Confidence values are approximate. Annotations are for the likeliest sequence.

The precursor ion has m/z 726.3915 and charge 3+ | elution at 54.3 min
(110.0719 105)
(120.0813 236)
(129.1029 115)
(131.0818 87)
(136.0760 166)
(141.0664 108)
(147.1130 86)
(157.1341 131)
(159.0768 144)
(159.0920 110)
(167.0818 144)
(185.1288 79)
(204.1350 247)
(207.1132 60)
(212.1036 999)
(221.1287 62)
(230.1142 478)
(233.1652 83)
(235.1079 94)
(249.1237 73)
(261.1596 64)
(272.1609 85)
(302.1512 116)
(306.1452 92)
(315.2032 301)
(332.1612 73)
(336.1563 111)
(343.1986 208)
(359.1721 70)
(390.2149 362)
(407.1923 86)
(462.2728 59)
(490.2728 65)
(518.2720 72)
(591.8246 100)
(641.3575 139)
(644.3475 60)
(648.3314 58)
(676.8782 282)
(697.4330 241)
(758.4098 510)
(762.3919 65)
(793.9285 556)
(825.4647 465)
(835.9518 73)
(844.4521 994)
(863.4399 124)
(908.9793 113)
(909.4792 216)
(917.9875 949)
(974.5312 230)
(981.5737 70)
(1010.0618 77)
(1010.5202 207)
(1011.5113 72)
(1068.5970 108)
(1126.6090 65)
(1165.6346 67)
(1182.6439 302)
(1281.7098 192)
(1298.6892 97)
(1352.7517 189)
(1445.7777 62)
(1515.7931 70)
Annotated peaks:
ion	m/z
y1	147.1130
y2	204.1350
y3	390.2149
y4	518.2720
y7	825.4647
y8	981.5737
y9	1068.5970
y10	1182.6439
y10++	591.8246
y11	1281.7098
y11++	641.3575
y12	1352.7517
y12++	676.8782
y13++	758.4098
y14++	793.9285
y15++	844.4521
y16++	917.9875
y17++	974.5312
b2	159.0768
b3	230.1142
b4	343.1986
b5	490.2728
y1-H2O	129.1029
y16-H2O++	908.9793
y16-NH3++	909.4792
b2-H2O	141.0664
b3-H2O	212.1036
b7-H2O	644.3475
a2	131.0818
a4	315.2032
a5	462.2728
int. AL-CO	157.1341
int. AL	185.1288
int. AY-CO	207.1132
int. FT-CO	221.1287
int. LF-CO	233.1652
int. AY	235.1079
int. FT	249.1237
int. LF	261.1596
int. SAL	272.1609
int. AYA	306.1452
int. TAY	336.1563
int. TAYA	407.1923
imm(F)	120.0813
imm(Y)	136.0760
imm(W)	159.0920
Call: ASALFTAYAVNSRPPLQWGK
Probability: 99%
Mods: none
Molecular formula: C101H153N27O27
Calculated monoisotopic mass: 2176.1429 Da
Precursor error: +4.5 ppm
Species: Homo sapiens
Neutral mass: 2176.153 Da
Order not shown by the fragments: A1-S2, P14-L16

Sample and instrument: Source organism: Homo sapiens. Fragmentation used: HCD.